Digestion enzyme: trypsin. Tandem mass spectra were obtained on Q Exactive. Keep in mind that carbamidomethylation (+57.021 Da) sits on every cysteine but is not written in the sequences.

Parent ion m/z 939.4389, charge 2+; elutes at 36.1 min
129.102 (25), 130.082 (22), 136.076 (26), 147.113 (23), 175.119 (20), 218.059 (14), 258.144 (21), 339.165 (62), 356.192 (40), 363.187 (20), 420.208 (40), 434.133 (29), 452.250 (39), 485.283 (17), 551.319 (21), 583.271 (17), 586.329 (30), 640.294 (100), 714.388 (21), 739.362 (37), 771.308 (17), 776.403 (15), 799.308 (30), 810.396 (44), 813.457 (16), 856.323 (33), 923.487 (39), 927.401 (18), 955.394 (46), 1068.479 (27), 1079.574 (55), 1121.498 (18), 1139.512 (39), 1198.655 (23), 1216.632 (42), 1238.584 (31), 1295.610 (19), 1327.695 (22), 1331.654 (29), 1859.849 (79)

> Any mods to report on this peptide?
No reportable modification.

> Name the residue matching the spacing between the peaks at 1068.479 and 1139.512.
The separation is 71.033, consistent with alanine (A) at residue mass 71.037.

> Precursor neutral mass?
The value is 1876.863 Da, the product of (m/z − 1.00728) and 2.

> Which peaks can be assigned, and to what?
147.11: y1 +K
363.19: y3 +SE
420.21: y4 +G
583.27: y5 +Y
640.29: y6 +G
739.36: y7 +V
810.40: y8 +A
923.49: y9 +L
1079.57: y11 +GV
1216.63: y12 +H
1331.65: y13 +D
218.06: b2 +CG
434.13: b4 +TD
799.31: b7 +LDH
856.32: b8 +G
955.39: b9 +V
1068.48: b10 +L
1139.51: b11 +A
1238.58: b12 +V
1295.61: b13 +G
129.10: y1-H2O
258.14: y2-H2O
1121.50: b11-H2O
771.31: a7
927.40: a9
136.08: immonium Y

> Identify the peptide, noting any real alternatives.
CGTDLDHGVLAVGYGSEK
Assignment confidence: 0.99
Alternative assignments: n/a

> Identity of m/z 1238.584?
The peak at m/z 1238.584 is b12: the first 12 residues (CGTDLDHGVLAV), charge 1+.

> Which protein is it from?
Granulins domain-containing protein (LOC112296134, A9TQW9, Physcomitrium patens), residues 287 to 304.

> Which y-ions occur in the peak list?
y1, y3, y4, y5, y6, y7, y8, y9, y11, y12 and y13.

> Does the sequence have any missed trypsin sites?
No.